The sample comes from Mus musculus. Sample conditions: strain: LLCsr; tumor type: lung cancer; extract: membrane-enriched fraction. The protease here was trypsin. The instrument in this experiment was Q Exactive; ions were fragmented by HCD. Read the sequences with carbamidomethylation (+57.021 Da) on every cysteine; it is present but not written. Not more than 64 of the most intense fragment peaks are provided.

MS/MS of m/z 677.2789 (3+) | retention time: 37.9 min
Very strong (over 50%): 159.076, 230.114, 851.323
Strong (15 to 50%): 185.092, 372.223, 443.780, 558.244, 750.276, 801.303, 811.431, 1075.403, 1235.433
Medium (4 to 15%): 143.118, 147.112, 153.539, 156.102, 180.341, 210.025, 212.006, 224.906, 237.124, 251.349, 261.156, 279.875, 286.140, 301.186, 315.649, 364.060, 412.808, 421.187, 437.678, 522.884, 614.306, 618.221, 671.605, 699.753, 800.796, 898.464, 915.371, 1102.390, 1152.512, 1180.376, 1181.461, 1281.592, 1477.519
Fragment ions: y1 at 147.112, b2 at 159.076, b3 at 230.114, y2 at 261.156, y3 at 421.187, y4 at 558.244, y9++ at 618.221, p-NH3+++ at 671.605, y10++ at 699.753, y11++ at 750.276, y12++ at 800.796, y13++ at 851.323, y7 at 915.371, y8 at 1075.403, y9 at 1235.433
Top candidate: TGAVTTTYCCNQDHCNK, 99%
Modified residues: only the fixed ones
Formula: C79H124N26O31S3
Calculated monoisotopic mass: 2028.8088 Da
Explained intensity: 57%
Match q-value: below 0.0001
Source protein: TGF-beta receptor type-1 (Tgfbr1, Q64729)
Protein's organism: Mus musculus
Precursor neutral mass: 2028.815 Da
Order not fixed by the main ion series: T1-G2, N11-D13